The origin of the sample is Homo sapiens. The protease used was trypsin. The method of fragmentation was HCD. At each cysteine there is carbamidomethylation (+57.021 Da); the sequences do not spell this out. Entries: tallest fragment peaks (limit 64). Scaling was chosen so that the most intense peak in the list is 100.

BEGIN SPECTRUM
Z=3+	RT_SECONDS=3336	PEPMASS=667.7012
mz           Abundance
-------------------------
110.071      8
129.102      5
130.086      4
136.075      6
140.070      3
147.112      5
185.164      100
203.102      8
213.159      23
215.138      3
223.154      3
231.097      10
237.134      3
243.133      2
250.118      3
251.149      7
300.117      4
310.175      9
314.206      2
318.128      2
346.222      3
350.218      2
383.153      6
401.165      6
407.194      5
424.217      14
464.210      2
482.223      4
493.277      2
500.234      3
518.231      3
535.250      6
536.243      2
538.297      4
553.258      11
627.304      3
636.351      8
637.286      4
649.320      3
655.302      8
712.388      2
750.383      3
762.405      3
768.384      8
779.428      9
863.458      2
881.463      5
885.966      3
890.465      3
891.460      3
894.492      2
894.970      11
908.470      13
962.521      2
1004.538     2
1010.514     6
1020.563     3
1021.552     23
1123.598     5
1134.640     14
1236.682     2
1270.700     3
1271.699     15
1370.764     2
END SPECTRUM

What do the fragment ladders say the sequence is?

At charge 3+, a precursor m/z of 667.7012 gives a neutral mass of 2000.082 Da.

y fragments, read from the C-terminus, starting with one water and one proton (19.018):
y1 147.112: +128.094 = K
y2 310.175: +163.063 = Y
y3 424.217: +114.042 = N
y4 553.258: +129.041 = E
y6 779.428: +226.170 = a mass that would fit L/I + L/I
y7 908.470: +129.042 = a mass that would fit E
y8 1021.552: +113.082 = L/I
y9 1134.640: +113.088 = L/I
y10 1271.699: +137.059 = H
y11 1370.764: +99.065 = V
From the last y ion to the whole peptide (MH+): 630.33 = an unread stretch

b ions, from the N-terminus, starting at a proton (1.007):
b2 213.159: +212.152 = maybe L/I + V; order not shown
b3 314.206: +101.047 = T

Between the cleavages of b 314.206 and y 1370.764, by the precursor mass: 317.13 = maybe M + W; order not shown

From these steps alone: [212.152]T[317.13]VHLL[129.042][226.170]ENYK. Any L could be I.

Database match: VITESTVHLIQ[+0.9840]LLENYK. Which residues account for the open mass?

212.152: VI, 212.152 by calculation
317.13: EST, 317.122 by calculation
129.042: Q[+0.9840], 129.043 by calculation
226.170: LL, 226.168 by calculation
Calculated mass 2000.083 Da; observed 2000.082 Da.

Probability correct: 99%
Marked peaks: {"imm H": 110.071, "y1-H2O": 129.102, "y1-NH3": 130.086, "imm Y": 136.075, "y1": 147.112, "a2": 185.164, "TE-CO internal": 203.102, "b2": 213.159, "IT internal": 215.138, "HL-CO internal": 223.154, "TE internal": 231.097, "VH internal": 237.134, "IQ[+0.9840] internal": 243.133, "HL internal": 251.149, "TES-H2O internal": 300.117, "y2": 310.175, "b3": 314.206, "TES internal": 318.128, "VHL internal": 350.218, "y3-NH3": 407.194, "y3": 424.217, "HLIQ[+0.9840] internal": 493.277, "y4-H2O": 535.250, "y4": 553.258, "y10²⁺": 636.351, "y5-NH3": 649.320, "b7-H2O": 712.388, "y6-NH3": 762.405, "y6": 779.428, "y15-H2O²⁺": 885.966, "y7-H2O": 890.465, "y7-H2O iso1": 891.460, "y15²⁺": 894.970, "y7": 908.470, "b9-H2O": 962.521, "y8": 1021.552, "y9": 1134.640, "y10": 1271.699, "y11": 1370.764}